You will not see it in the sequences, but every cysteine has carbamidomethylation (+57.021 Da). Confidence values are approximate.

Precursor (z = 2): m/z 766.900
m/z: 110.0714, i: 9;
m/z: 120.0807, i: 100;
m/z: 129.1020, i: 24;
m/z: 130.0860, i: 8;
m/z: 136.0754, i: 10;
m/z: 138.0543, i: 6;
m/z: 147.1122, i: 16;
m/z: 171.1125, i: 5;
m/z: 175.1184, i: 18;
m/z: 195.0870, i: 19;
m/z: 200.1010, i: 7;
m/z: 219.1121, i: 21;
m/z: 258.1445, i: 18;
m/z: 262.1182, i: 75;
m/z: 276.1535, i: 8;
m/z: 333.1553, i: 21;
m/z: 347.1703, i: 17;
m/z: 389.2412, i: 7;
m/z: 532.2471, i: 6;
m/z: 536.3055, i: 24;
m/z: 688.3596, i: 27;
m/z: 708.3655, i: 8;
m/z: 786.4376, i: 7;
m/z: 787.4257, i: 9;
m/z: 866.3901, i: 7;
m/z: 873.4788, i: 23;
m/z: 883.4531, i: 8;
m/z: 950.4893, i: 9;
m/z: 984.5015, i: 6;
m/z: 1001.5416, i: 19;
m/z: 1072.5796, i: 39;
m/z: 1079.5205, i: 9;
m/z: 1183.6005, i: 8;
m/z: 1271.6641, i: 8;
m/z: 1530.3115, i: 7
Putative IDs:
#1 (+43.01)-AFAQAQSHIFIEK (confidence 85%)
Modifications: carbamylation on the N-terminus | Elemental formula: C70H105N19O20 | Cleavages seen: 10 of 12 | Precursor neutral mass: 1531.785 Da
Fragment ions: imm(F) 120.08, b2 262.12, y9 1072.58, y1-H2O 129.10, y4 536.31, y7 873.48, internal FA 219.11, b3 333.16, y8 1001.54, y2-H2O 258.14, internal FAQ 347.17, y1 147.11, imm(H) 110.07, y10-NH3 1183.60, y11 1271.66, y1-NH3 130.09, y2 276.15, y6 786.44, internal AQ 200.10, b8-H2O 866.39, y3 389.24, y8-NH3 984.50, b5 532.25

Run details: The protease here was trypsin. Acquired on Q Exactive Plus.